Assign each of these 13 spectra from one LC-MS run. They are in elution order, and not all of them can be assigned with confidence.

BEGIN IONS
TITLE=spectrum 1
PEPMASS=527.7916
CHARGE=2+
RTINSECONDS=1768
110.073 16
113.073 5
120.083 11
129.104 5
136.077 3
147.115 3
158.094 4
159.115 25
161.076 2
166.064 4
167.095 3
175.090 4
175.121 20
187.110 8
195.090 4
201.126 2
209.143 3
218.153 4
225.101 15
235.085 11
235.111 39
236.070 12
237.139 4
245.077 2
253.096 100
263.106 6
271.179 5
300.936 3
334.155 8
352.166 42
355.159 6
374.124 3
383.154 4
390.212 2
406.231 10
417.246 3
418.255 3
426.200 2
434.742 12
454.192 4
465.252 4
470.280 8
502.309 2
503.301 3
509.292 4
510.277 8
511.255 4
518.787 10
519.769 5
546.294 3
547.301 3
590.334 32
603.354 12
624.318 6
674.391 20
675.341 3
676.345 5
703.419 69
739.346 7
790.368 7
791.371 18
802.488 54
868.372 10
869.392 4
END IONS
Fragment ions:
y1 +R: 175.12
y4 +QSI: 503.30
y5 +S: 590.33
y6 +I: 703.42
y7 +V: 802.49
y8++ +H: 470.28
b2 +DH: 253.10
b3 +V: 352.17
b4 +I: 465.25
y1-NH3: 158.09
y2-NH3: 271.18
b2-H2O: 235.09
b3-H2O: 334.16
a2: 225.10
precursor-H2O++: 518.79
internal IS: 201.13
internal HV-CO: 209.14
internal HV: 237.14
imm(H): 110.07
Putative peptide: DHVISQSIR, very strong, 99%
Mass error: +11.3 ppm
Another precursor seems to contribute: GMGHATLVDR [z=2] - b4 383.15, b5 454.19, y4 502.31, y5 603.35, y6 674.39

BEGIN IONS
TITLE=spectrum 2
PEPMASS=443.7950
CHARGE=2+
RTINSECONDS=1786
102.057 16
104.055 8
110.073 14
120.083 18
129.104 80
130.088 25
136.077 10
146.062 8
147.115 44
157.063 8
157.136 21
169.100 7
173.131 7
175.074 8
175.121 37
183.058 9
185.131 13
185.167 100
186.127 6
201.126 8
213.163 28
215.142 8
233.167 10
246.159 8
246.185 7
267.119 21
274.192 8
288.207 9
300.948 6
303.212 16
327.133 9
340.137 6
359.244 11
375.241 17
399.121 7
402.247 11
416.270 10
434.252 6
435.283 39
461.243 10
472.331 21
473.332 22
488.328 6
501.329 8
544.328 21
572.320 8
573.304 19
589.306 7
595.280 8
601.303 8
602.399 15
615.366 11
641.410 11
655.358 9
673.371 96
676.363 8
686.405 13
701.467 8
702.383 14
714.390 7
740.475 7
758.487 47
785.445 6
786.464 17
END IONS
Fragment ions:
y1 +K: 147.12
y2 +V: 246.19
y3 +G: 303.21
y6 +TVV: 602.40
y7 +V: 701.47
y8 +G: 758.49
b2 +KG: 186.13
b7: 641.41
b8 +V: 740.48
y1-H2O: 129.10
y1-NH3: 130.09
b2-NH3: 169.10
precursor-NH3++: 435.28
Putative peptide: KGVTVVGVK, very strong, 99%
Mass error: +12.0 ppm; Organism: Leuconostoc gelidum
Another precursor seems to contribute: VIEQQIR [z=2] - y1 175.12, b2 213.16, y2 288.21, y3 416.27, y4 544.33, y5 673.37, y6 786.46

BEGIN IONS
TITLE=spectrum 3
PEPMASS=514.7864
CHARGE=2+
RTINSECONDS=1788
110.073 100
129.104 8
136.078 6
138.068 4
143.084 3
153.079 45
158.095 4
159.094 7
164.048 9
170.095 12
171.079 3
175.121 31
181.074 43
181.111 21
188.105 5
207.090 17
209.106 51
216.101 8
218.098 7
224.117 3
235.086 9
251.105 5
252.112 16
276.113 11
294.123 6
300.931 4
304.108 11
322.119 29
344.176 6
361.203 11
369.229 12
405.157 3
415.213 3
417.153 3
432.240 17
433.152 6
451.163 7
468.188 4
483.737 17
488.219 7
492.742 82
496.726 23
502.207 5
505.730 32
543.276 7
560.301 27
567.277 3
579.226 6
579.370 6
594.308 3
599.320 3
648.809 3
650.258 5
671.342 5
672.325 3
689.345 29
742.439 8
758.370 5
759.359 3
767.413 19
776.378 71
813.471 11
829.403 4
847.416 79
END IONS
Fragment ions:
y1 +R: 175.12
y4 +YLK: 579.37
y5 +Y: 742.44
y6 +A: 813.47
b2 +NT: 216.10
y1-NH3: 158.10
a2: 188.11
imm(Y): 136.08
Putative peptide: NTAYYLKR, strong, 90%
Mass error: +12.8 ppm

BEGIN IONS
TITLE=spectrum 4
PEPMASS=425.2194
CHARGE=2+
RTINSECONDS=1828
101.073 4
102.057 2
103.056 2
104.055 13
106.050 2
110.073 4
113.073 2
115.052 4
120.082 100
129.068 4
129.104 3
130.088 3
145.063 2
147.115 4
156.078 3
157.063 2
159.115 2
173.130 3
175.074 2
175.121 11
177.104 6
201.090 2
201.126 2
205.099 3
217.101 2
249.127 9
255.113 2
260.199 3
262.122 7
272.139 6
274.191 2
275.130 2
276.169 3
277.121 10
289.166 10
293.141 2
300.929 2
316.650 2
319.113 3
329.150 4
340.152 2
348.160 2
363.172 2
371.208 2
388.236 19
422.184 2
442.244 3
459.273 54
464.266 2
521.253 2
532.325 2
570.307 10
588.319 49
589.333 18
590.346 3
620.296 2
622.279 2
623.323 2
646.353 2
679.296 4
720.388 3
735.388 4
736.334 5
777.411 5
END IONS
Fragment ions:
y1 +R: 175.12
y2 +N: 289.17
y3 +V: 388.24
y4 +A: 459.27
y5 +E: 588.32
y6 +F: 735.39
b2 +GG: 115.05
b3 +F: 262.12
y2-NH3: 272.14
y3-NH3: 371.21
y4-NH3: 442.24
y5-H2O: 570.31
internal GF-CO: 177.10
internal EA: 201.09
internal GF: 205.10
internal FE-CO: 249.13
internal FE: 277.12
internal FEA: 348.16
imm(E): 102.06
imm(F): 120.08
Putative peptide: GGFEAVNR, very strong, 99%
Mass error: +12.0 ppm

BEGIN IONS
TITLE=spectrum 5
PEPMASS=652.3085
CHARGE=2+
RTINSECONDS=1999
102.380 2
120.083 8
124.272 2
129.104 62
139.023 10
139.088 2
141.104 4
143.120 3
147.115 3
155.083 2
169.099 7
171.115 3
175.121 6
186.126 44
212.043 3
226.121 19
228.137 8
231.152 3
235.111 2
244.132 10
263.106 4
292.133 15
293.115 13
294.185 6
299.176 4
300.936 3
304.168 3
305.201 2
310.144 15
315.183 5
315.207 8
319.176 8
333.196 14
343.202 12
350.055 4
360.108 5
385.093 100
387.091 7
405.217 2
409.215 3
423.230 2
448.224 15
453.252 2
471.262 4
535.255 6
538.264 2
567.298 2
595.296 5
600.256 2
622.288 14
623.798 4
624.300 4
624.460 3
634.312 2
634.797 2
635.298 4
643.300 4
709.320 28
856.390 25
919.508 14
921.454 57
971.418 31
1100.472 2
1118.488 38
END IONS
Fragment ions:
y1 +R: 175.12
y3 +SG: 319.18
y5 +SE: 535.26
y6 +S: 622.29
y7 +S: 709.32
y9 +DF: 971.42
y10 +F: 1118.49
y11++ +K: 623.80
b2 +GK: 186.13
b3 +F: 333.20
b4 +D: 448.22
b5 +F: 595.30
b8 +SSS: 856.39
y10-H2O: 1100.47
b2-NH3: 169.10
b3-H2O: 315.18
a3: 305.20
a5: 567.30
precursor-H2O++: 643.30
imm(F): 120.08
y11++ iso1: 624.30
Putative peptide: GKFDFSSSESGR, very strong, 99%
Mass error: +14.1 ppm; Organism: Leuconostoc gelidum

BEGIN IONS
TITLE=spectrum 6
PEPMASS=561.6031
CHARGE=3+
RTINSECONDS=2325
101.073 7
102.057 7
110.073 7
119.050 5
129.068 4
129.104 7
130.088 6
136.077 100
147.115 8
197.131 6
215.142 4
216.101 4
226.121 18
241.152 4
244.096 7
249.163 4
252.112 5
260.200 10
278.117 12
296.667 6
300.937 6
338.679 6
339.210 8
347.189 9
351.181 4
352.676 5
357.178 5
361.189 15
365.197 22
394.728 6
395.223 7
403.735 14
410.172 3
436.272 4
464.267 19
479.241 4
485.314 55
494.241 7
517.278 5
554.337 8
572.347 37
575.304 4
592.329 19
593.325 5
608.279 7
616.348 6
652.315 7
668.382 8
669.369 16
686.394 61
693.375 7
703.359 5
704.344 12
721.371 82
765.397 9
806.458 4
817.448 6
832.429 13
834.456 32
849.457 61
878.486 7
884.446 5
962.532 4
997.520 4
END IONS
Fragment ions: no ion series assigned
Putative peptide: unassigned

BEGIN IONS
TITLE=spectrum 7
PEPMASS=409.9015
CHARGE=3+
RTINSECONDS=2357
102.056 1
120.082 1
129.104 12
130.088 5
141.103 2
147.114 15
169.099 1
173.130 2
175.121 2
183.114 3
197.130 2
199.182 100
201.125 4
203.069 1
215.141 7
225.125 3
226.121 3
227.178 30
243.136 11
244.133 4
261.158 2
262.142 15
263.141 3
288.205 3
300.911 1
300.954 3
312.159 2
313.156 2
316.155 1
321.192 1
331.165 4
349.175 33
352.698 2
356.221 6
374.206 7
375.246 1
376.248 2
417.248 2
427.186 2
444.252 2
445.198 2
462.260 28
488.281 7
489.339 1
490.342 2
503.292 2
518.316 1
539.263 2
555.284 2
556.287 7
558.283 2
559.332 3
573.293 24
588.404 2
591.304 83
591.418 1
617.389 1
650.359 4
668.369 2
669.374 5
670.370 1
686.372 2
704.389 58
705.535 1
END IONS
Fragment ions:
y1 +R: 175.12
y2 +I: 288.21
y3 +E: 417.25
y4 +A: 488.28
b5: 556.29
b6 +L: 669.37
b5-NH3: 539.26
imm(E): 102.06
Putative peptide: QRVGDLAAEIR, strong, 90%
Mass error: +7.8 ppm
Another precursor seems to contribute: ILELSDK [z=2] - y1 147.11, b2 227.18, y2 262.14, y3 349.18, b3 356.22, y4 462.26, y5 591.30, y6 704.39

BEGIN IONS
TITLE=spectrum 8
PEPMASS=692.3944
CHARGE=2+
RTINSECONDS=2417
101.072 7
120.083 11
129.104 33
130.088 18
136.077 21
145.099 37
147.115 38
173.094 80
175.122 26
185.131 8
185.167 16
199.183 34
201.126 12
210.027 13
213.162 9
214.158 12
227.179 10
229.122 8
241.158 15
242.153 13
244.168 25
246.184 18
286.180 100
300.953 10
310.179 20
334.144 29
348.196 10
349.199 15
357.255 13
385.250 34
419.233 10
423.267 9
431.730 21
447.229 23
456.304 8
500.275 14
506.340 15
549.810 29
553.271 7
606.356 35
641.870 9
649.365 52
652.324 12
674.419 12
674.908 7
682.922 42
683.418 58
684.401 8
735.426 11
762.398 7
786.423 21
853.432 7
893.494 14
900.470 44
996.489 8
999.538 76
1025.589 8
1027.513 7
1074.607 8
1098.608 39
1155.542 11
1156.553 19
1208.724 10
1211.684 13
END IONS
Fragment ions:
y1 +K: 147.12
y2 +Y: 310.18
y3 +L: 423.27
y5 +PE: 649.37
y6 +H: 786.42
y7 +N: 900.47
y8 +V: 999.54
y8++: 500.28
y9 +V: 1098.61
y9++: 549.81
y10 +L: 1211.68
y10++: 606.36
y11++ +A: 641.87
b2 +TA: 173.09
b3 +L: 286.18
b4 +V: 385.25
b7 +VNH: 735.43
b10 +PEL: 1074.61
y1-H2O: 129.10
y1-NH3: 130.09
a2: 145.10
a4: 357.26
internal AL: 185.13
internal LV-CO: 185.17
internal LV: 213.16
imm(Y): 136.08
Putative peptide: TALVVNHPELYK, very strong, 99%
Mass error: +13.3 ppm

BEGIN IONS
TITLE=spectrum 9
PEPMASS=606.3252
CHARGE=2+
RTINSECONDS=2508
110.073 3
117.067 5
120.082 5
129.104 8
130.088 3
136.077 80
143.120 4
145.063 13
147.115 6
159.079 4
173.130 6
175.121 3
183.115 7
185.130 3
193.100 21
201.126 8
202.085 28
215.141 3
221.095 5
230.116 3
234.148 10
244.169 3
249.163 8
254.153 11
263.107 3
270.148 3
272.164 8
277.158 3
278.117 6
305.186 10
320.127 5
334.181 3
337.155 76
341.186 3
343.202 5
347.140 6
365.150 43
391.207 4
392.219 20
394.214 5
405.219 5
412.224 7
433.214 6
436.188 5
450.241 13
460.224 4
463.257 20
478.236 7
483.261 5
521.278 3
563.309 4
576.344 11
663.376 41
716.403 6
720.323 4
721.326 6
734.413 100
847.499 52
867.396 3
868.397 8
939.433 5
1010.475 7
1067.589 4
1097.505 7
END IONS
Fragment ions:
y1 +K: 147.12
y2 +S: 234.15
y3 +A: 305.19
y4 +S: 392.22
y5 +A: 463.26
y6 +I: 576.34
y7 +S: 663.38
y8 +A: 734.41
y9 +I: 847.50
y11 +GY: 1067.59
b2 +SG: 145.06
b3 +G: 202.09
b4 +Y: 365.15
b5 +I: 478.24
y1-H2O: 129.10
y1-NH3: 130.09
y8-H2O: 716.40
b4-H2O: 347.14
b5-H2O: 460.22
a2: 117.07
a4: 337.16
a5: 450.24
internal AS: 159.08
internal IA: 185.13
internal GY-CO: 193.10
internal GY: 221.10
internal ASA: 230.12
internal YI-CO: 249.16
internal YI: 277.16
internal GGY: 278.12
internal GYI: 334.18
internal GYIA: 405.22
imm(Y): 136.08
Putative peptide: SGGYIASIASASK, very strong, 99%
Mass error: +13.6 ppm; Organism: Leuconostoc gelidum
Another precursor seems to contribute: ISAAFDVDESR [z=2] - y1 175.12, b2 201.13, b3 272.16, b4 343.20, y6 720.32, y7 867.40

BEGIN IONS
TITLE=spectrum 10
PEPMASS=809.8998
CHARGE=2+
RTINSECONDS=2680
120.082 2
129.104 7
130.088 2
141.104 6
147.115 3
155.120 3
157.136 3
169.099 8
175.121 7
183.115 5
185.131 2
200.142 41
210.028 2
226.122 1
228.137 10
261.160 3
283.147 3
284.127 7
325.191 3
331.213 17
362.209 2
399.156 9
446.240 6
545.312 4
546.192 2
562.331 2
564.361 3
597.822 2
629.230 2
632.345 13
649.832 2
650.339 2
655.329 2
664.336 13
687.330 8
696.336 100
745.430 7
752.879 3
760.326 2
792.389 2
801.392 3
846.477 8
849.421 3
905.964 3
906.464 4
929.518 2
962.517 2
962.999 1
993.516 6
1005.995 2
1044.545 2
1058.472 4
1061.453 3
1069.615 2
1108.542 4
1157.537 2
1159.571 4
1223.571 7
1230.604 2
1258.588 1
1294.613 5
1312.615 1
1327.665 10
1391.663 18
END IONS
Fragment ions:
y1 +R: 175.12
y3 +GV: 331.21
y4 +D: 446.24
y5 +V: 545.31
y6 +S: 632.35
y7 +L: 745.43
y8 +T: 846.48
y9 +M(ox): 993.52
y10 +D: 1108.54
y11 +D: 1223.57
y12 +A: 1294.61
y13 +P: 1391.66
y13++: 696.34
y14++ +L: 752.88
b2 +NL: 228.14
b3 +P: 325.19
y9-CH4SO: 929.52
y10-CH4SO: 1044.55
y11-CH4SO: 1159.57
y12-CH4SO: 1230.60
y13-CH4SO: 1327.67
y13-CH4SO++: 664.34
y13-H2O++: 687.33
a2: 200.14
precursor-NH3++: 801.39
internal PA-CO: 141.10
internal PA: 169.10
internal PAD: 284.13
internal PADD: 399.16
internal PADDM(ox): 546.19
Putative peptide: NLPADDM(ox)TLSVDGVR, very strong, 99%
Mass error: +11.2 ppm
Another precursor seems to contribute: FYDFDRVDVTTNK [z=2] - y1 147.12, y2 261.16, y3 362.21, b8 1058.47, b9 1157.54, b10 1258.59

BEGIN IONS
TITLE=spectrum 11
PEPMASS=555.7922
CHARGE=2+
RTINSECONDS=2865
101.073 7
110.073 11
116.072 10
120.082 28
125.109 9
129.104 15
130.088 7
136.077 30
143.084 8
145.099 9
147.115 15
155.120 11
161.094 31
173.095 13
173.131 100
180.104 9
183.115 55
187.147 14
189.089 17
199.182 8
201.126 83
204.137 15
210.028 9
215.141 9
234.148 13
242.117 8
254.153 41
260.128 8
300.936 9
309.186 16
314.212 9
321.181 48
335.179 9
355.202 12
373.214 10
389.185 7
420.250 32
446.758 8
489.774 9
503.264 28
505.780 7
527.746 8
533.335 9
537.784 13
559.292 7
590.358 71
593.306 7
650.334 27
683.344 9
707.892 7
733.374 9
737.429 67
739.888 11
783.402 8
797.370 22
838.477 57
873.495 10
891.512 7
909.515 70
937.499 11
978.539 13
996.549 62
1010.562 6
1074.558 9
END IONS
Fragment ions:
y5: 503.26
y6 +F: 650.33
y7 +M(ox): 797.37
b2 +SL: 201.13
b3 +I: 314.21
y4-NH3: 389.19
y7-CH4SO: 733.37
b2-H2O: 183.12
a2: 173.13
internal PSG: 242.12
imm(F): 120.08
Putative peptide: SLIM(ox)FPSGSR, strong, 90%
Mass error: +14.3 ppm

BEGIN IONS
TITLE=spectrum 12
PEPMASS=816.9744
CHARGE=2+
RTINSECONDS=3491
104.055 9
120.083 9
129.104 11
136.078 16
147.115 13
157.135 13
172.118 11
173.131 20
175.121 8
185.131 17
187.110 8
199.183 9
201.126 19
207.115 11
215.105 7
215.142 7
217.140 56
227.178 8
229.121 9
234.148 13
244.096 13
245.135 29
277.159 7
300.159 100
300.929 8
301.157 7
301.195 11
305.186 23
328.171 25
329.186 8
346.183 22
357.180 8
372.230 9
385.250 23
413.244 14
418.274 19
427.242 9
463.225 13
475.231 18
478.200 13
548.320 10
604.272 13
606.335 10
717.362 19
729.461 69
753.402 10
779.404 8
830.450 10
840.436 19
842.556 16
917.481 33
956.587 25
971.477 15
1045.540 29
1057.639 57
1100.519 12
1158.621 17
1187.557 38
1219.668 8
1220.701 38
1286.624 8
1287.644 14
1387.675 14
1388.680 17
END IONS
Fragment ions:
y1 +K: 147.12
y2 +S: 234.15
y3 +A: 305.19
y4 +I: 418.27
y7 +PTI: 729.46
y9 +NL: 956.59
y10 +T: 1057.64
y11 +Y: 1220.70
b2 +LA: 185.13
b3 +D: 300.16
b4 +L: 413.24
y1-H2O: 129.10
a2: 157.14
a4: 385.25
internal TNL: 329.19
internal ADLY: 463.23
imm(Y): 136.08
Putative peptide: LADLYTNLPTIIASK, very strong, 99%
Mass error: +12.7 ppm
Another precursor seems to contribute: MITVSEMSFSFAGPK [z=2] - b2 245.14, b3 346.18, y4 372.23, y6 606.34, y7 753.40, y8 840.44, y9 971.48, y10 1100.52, y11 1187.56, y12 1286.62, y13 1387.68

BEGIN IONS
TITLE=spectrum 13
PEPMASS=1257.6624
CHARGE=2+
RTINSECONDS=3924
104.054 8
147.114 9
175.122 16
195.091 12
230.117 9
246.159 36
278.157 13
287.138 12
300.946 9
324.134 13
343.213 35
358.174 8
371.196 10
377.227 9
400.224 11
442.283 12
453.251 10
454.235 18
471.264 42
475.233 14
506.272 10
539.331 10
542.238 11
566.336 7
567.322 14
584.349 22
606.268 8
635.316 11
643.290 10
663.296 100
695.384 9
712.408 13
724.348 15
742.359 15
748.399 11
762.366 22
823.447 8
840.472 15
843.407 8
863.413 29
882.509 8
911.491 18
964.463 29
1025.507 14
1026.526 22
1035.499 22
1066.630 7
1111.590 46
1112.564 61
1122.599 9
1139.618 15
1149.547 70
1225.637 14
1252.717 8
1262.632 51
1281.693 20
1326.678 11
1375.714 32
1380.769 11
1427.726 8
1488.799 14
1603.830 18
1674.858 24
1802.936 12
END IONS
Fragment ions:
y1 +R: 175.12
y2 +A: 246.16
y4 +ND: 475.23
y5 +M: 606.27
y6 +G: 663.30
y7 +V: 762.37
y8 +T: 863.41
y9 +T: 964.46
y10 +A: 1035.50
y11 +N: 1149.55
y12 +I: 1262.63
y13 +L: 1375.71
y14 +L: 1488.80
y15 +D: 1603.83
y16 +A: 1674.86
y17 +Q: 1802.94
b4: 400.22
b5 +A: 471.26
b6 +L: 584.35
b7 +Q: 712.41
b8 +Q: 840.47
b10 +AD: 1026.53
b11 +L: 1139.62
b12 +L: 1252.72
b5-H2O: 453.25
b5-NH3: 454.24
b6-H2O: 566.34
b6-NH3: 567.32
b7-NH3: 695.38
b8-NH3: 823.45
b11-NH3: 1122.60
internal TNA: 287.14
imm(M): 104.05
Putative peptide: ALTNALQQADLLINATTVGMNDAR, strong, 90%
Mass error: +7.7 ppm

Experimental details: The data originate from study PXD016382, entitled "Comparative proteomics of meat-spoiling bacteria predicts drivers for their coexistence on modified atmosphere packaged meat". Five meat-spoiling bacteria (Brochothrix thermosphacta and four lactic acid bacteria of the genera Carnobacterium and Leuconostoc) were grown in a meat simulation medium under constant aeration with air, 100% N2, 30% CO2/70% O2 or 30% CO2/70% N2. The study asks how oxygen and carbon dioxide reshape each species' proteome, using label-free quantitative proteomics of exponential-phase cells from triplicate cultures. Conditions of this sample: material: bacterial cells; medium: meat simulation medium; time: exponential growth phase. Protein digestion was performed with trypsin. For these measurements the instrument was Q Exactive HF-X and fragmentation was done by HCD.